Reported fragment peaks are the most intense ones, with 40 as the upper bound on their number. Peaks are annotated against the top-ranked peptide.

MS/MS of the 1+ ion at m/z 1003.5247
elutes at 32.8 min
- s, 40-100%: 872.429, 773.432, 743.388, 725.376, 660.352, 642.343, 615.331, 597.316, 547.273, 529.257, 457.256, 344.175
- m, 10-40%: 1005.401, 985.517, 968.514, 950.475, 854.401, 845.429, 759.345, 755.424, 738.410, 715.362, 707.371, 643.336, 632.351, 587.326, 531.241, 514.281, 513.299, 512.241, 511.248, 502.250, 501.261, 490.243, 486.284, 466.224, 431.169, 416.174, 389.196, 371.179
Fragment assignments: b7-H2O 725.376 | y6 660.352 | b8 872.429 | y6-H2O 642.343 | y7 773.432 | b6 615.331 | y5-H2O 529.257 | b6-H2O 597.316 | y5 547.273 | b7 743.388 | b4 457.256 | b3 344.175 | int GTQE 416.174 | p-H2O 985.517 | y3 389.196 | b8-H2O 854.401 | a5 486.284 | a6 587.326 | y4 490.243 | y7-H2O 755.424 | b5 514.281 | y6-NH3 643.336
Call: TEILGTQEI
Est. probability: 0.99
Competing matches: nothing close
Mods: none; Chemical formula: C43H74N10O17; Bonds covered: 7 of 8; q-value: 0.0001; Taxon: Homo sapiens; Observed mass: 1002.517 Da; Order not fixed by the main ion series: T1-E2

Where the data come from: The sample analysed here came from Homo sapiens. Conditions of this sample: material: pleural effusion cells; clinical group: epithelioid malignant pleural mesothelioma; extract: HLA class I peptides (W6/32 immunoprecipitation). Sample preparation did not include digestion with a protease. Run on Bruker Daltonics timsTOF series.